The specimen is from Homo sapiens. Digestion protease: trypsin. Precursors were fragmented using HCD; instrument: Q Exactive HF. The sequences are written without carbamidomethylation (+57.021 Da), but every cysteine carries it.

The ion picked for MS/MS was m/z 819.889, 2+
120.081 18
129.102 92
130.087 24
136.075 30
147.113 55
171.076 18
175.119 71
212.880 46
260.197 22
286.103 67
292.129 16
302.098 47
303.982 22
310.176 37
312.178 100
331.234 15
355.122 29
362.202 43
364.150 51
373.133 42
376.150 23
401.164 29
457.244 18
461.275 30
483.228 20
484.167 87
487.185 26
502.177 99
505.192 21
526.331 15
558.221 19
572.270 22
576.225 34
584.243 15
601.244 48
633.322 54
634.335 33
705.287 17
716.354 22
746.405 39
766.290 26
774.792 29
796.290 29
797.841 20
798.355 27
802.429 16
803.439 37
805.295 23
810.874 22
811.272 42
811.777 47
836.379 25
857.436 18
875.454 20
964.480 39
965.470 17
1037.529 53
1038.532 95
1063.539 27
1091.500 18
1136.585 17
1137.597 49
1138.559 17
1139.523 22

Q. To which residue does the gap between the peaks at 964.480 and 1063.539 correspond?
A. The distance between the peaks is 99.059, which fits the residue mass of valine (V), 99.068.

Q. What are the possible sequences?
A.
#1 [-17.0265]-QYTEAVKDCTEALK	99%

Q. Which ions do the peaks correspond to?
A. 147.113 -> y1, 260.197 -> y2, 331.234 -> y3, 836.379 -> y7, 964.480 -> y8, 1063.539 -> y9, 376.150 -> b3, 505.192 -> b4, 576.225 -> b5, 129.102 -> y1-H2O, 130.087 -> y1-NH3, 487.185 -> b4-H2O, 558.221 -> b5-H2O, 810.874 -> parent-H2O²⁺, 136.075 -> immonium Y